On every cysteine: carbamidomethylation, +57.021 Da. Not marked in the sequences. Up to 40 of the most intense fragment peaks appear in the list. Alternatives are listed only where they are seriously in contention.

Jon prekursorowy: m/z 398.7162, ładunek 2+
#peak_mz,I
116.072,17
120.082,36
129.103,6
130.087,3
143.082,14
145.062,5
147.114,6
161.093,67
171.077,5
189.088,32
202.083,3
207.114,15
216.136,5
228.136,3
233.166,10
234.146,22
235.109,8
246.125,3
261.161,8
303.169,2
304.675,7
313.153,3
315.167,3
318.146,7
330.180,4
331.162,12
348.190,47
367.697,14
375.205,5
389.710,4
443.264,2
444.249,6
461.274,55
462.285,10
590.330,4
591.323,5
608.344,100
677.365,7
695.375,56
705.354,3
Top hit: TSFLNSK
Conf.: 0.99
Lower-ranked matches: none found
Elemental formula: C35H57N9O12; Error: +6.5 ppm; Matched intensity: 89%; Protein match: Cdc42 effector protein 4 (CDC42EP4, Q9H3Q1); Taxon: Homo sapiens; Order not shown by the fragments: none
Peak identities: 120.082 immonium F, 129.103 y_1-H2O, 130.087 y_1-NH3, 147.114 y_1, 161.093 a_2, 171.077 b_2-H2O, 189.088 b_2, 202.083 int NS, 207.114 int SF-CO, 216.136 y_2-H2O, 228.136 int LN, 233.166 int FL-CO, 234.146 y_2, 235.109 int SF, 261.161 int FL, 304.675 y_5++, 315.167 int LNS, 318.146 b_3-H2O, 330.180 y_3-H2O, 331.162 y_3-NH3, 348.190 y_3, 375.205 int FLN, 389.710 p-H2O++, 443.264 y_4-H2O, 444.249 y_4-NH3, 461.274 y_4, 590.330 y_5-H2O, 591.323 y_5-NH3, 608.344 y_5, 677.365 y_6-H2O, 695.375 y_6

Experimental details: The sample is from Homo sapiens. Ion dissociation was performed by HCD.